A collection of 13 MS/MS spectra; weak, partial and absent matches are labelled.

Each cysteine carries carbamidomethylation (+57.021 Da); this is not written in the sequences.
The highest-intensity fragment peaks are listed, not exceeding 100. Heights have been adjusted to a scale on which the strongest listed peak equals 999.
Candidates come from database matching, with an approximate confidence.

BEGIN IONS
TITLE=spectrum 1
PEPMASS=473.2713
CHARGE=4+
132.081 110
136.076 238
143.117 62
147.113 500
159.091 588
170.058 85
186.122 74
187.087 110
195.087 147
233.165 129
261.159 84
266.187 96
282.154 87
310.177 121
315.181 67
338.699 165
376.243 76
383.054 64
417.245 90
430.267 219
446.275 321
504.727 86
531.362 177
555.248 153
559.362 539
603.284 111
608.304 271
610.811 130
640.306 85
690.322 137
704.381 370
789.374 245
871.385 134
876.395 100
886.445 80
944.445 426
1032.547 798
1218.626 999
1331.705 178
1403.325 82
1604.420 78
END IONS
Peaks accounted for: y1 +K = 147.113; y4 +SPV = 430.267; y9 = 1032.547; y10 +W = 1218.626; y11 +I = 1331.705; b2 +GK = 186.122; b4 +FL = 446.275; b5 +I = 559.362; b3-H2O = 315.181; a5 = 531.362; int. FL-CO = 233.165; int. FL = 261.159; W immonium = 159.091
Call: GKFLIIWSFRPDSPVK
Match confidence: fairly high, 90%
Alternative assignments: none close

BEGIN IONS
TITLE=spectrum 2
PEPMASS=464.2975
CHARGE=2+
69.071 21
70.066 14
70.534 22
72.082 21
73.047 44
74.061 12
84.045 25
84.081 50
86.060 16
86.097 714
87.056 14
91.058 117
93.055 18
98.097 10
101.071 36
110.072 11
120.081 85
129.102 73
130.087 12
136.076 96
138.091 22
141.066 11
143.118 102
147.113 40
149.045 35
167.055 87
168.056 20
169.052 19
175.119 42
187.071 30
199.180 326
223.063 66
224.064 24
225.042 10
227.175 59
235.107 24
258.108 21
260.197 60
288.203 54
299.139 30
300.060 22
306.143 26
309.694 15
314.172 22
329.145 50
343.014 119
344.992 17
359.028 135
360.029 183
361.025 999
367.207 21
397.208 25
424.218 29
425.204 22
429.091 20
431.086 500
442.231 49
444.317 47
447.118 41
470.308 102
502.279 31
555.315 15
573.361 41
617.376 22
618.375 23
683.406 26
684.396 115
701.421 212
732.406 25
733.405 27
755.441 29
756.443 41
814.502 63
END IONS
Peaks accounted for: y1 +K = 147.113; y2 +I = 260.197; y4 +AI = 444.317; y5 +E = 573.361; y6 +Q = 701.421; y7 +I = 814.502; b2 +II = 227.175; b5 +QEA = 555.315; y1-H2O = 129.102; y1-NH3 = 130.087; y6-H2O = 683.406; y6-NH3 = 684.396; a2 = 199.180; int. EAI = 314.172; int. QEA = 329.145; int. IQEA = 442.231; E-H2O immonium = 84.045; K-NH3 immonium = 84.081; L/I immonium = 86.097; Q immonium = 101.071
Call: IIQEAIIK
Match confidence: high, 98%
Alternative assignments: none close

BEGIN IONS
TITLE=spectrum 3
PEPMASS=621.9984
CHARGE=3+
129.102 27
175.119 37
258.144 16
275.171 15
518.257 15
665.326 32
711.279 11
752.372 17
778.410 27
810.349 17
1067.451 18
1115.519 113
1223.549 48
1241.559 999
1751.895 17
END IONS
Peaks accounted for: y2 +QK = 275.171; y5 +GAD = 518.257; y6 +F = 665.326; y7 +I = 778.410; y1-H2O = 129.102; y2-NH3 = 258.144
Call: LGTSQKEDKVIFGADQK
Match confidence: fairly high, 90%
Alternative assignments: none close

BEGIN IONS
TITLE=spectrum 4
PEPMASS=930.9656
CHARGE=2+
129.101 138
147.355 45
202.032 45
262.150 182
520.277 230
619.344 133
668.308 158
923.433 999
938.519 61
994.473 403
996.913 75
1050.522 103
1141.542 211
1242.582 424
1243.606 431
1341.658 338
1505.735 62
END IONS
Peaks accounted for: y2 +SR = 262.150; y6 = 668.308; y9 +PSA = 923.433; y10 +A = 994.473; y11 +F = 1141.542; y12 +T = 1242.582; y13 +V = 1341.658; b4 = 520.277; b5 +V = 619.344
Call: IDKYVTFAPSAPGHDSR
Match confidence: fairly high, 90%
Alternative assignments: none close

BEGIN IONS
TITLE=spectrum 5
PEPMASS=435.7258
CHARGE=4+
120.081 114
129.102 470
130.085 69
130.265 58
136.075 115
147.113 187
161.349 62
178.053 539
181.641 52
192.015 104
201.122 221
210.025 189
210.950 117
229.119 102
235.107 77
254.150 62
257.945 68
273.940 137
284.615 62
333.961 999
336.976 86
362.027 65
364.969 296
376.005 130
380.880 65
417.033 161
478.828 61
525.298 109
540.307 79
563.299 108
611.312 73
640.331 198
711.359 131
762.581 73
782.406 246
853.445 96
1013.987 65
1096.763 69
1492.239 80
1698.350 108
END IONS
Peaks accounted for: y1 +K = 147.113; y4 +SYK = 525.298; y5 +D = 640.331; y7 +AA = 782.406; y8 +A = 853.445; b2 +VE = 229.119; y1-H2O = 129.102; y1-NH3 = 130.085; y4-H2O^2 = 254.150; a2 = 201.122; Y immonium = 136.075
Call: VEESKNLSAAADSYKK
Match confidence: fairly high, 90%
Alternative assignments: none close

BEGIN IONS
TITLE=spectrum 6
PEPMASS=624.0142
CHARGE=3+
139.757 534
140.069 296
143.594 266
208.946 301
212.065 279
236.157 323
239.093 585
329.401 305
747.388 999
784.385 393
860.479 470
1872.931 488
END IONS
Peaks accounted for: y7 = 747.388; y8 +I = 860.479; b7 = 784.385; b2-NH3 = 212.065
Call: NNVLTQNIIIGAEELTK
Match confidence: low, 60%
Alternative assignments: anything else - low, 40%

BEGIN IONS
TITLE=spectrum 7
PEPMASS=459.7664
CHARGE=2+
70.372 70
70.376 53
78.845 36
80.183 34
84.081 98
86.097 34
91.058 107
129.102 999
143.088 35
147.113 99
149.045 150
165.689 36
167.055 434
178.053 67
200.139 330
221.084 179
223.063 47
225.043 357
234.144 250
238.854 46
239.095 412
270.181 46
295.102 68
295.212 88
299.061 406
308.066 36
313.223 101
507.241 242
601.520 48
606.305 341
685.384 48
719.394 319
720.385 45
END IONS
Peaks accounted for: y1 +K = 147.113; y2 +S = 234.144; y5 +GTD = 507.241; y6 +V = 606.305; y7 +L = 719.394; b2 +AK = 200.139; b3 +L = 313.223; b7 = 685.384; y1-H2O = 129.102; b3-H2O = 295.212; int. LVG = 270.181; K-NH3 immonium = 84.081; L/I immonium = 86.097
Call: AKLVGTDSK
Match confidence: fairly high, 90%
Alternative assignments: none close

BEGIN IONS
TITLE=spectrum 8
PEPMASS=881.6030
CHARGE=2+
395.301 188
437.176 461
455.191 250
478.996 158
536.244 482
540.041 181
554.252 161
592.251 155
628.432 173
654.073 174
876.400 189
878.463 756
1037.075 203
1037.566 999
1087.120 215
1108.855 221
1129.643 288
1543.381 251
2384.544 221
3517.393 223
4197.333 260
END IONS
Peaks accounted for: no ion series assigned
Call: none found

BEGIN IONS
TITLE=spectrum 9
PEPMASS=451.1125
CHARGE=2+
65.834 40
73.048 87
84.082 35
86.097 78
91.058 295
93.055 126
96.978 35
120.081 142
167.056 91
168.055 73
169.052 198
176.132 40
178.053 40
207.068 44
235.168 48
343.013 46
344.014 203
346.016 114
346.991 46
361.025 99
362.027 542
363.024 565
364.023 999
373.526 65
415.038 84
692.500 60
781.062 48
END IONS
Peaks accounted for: no ion series assigned
Call: unassigned

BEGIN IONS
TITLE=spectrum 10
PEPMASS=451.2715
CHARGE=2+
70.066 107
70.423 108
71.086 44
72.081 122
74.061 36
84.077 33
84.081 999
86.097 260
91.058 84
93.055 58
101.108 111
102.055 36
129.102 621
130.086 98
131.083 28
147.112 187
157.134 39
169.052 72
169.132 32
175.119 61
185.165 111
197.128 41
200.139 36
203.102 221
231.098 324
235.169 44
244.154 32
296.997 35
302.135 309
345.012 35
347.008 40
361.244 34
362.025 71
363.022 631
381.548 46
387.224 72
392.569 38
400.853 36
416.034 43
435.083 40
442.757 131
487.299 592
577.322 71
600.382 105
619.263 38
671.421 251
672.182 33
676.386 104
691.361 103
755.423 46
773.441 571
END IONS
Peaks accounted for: y1 +K = 147.112; y3 +TL = 361.244; y5 +SE = 577.322; y6 +V = 676.386; y7 +P = 773.441; y7^2 = 387.224; b7 = 755.423; y1-H2O = 129.102; y1-NH3 = 130.086; a1 = 101.108; parent-NH3^2 = 442.757; P immonium = 70.066; V immonium = 72.081; T immonium = 74.061; K-NH3 immonium = 84.081; L/I immonium = 86.097; E immonium = 102.055
Call: KPVSETLK
Match confidence: medium, 80%
Alternative assignments: anything else - very low, 20%

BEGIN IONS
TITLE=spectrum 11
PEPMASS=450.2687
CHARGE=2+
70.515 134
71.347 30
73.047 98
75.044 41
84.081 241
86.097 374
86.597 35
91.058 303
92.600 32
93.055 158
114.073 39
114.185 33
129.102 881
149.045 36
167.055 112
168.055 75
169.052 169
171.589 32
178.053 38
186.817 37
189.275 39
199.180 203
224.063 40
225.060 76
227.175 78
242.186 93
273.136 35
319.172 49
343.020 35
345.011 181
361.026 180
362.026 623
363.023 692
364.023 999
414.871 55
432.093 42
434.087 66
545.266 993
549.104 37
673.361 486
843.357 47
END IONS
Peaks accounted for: y3 +SGR = 319.172; y5 +PE = 545.266; y5^2 = 273.136; y6 +K = 673.361; b2 +IL = 227.175; a2 = 199.180; K-NH3 immonium = 84.081; L/I immonium = 86.097
Call: ILKPESGR
Match confidence: very low, 25%
Alternative assignments: anything else - medium, 75%

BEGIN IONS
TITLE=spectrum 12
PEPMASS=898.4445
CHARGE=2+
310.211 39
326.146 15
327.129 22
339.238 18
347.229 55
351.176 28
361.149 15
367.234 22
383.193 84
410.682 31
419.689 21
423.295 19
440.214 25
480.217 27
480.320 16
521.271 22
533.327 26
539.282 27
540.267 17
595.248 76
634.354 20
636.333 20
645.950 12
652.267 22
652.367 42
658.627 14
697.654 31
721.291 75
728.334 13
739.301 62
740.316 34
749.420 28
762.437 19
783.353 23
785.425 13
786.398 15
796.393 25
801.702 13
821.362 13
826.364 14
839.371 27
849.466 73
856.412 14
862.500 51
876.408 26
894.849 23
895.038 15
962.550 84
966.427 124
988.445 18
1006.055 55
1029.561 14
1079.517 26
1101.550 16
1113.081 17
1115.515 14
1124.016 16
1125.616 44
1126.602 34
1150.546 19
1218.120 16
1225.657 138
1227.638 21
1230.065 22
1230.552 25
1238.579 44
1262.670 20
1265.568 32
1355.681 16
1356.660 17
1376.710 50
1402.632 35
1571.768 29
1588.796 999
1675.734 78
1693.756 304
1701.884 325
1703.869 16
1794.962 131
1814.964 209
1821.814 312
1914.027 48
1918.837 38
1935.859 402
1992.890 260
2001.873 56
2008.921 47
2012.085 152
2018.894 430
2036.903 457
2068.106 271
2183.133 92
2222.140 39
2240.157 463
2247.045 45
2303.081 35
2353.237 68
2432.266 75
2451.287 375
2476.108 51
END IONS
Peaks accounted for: no ion series assigned
Call: no peptide assigned

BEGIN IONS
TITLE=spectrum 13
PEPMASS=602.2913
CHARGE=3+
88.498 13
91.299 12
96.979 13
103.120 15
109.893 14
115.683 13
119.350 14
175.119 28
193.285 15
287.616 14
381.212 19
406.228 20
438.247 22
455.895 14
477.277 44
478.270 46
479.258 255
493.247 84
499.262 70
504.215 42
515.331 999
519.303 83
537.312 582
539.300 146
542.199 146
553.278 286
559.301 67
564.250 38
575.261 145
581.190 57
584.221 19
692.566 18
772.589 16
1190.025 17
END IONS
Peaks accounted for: no ion series assigned
Call: unidentified

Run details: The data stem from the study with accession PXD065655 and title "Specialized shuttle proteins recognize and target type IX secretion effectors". Sample source (organism): Flavobacterium johnsoniae. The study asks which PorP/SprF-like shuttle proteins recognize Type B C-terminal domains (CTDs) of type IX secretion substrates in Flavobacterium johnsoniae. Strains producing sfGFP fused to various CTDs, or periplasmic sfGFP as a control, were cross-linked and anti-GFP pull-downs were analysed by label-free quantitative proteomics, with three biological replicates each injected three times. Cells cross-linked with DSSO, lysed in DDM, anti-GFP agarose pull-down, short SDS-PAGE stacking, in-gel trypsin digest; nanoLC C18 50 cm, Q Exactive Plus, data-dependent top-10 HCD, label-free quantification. Peptides were generated by digestion with trypsin. Instrument = Q Exactive Plus. These are deconvoluted peaks, so an ion of higher charge, the precursor included, can appear at its 1+ m/z.